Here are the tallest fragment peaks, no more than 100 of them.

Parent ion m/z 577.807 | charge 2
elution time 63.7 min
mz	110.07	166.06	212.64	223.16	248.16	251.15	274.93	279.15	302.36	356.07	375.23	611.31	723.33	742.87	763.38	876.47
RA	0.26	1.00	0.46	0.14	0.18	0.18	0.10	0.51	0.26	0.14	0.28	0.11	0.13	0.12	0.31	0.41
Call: (fo)-HIISEDALTK
P(correct): 0.85
PTMs: formylation on the N-terminus
Molecular formula: C50H83N13O18
Calculated mass: 1153.5979 Da
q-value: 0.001
Species: Saccharomyces cerevisiae
Fragment matches:
  110.07 H immonium
  166.06 b1
  248.16 y2
  251.15 a2
  279.15 b2
  723.33 b6
  763.38 y7
  876.47 y8

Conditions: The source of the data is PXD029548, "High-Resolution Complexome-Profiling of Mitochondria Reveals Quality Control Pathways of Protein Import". organism=Saccharomyces cerevisiae. Complexome profiling of yeast mitochondria: digitonin-solubilised mitochondrial protein assemblies were separated by blue native gel electrophoresis, the gel lane was cryo-sliced into 0.3 mm slices and each slice was analysed by quantitative LC-MS to build abundance-mass profiles for the mitochondrial proteome. The profiles were used to find assemblies and quality-control factors at the protein import gate. Sample conditions: material: isolated mitochondria; extract: digitonin-solubilised protein complexes, blue native gel slice; fraction: gel slice 113. Proteins were proteolysed with trypsin. Which instrument? Orbitrap Exploris 480.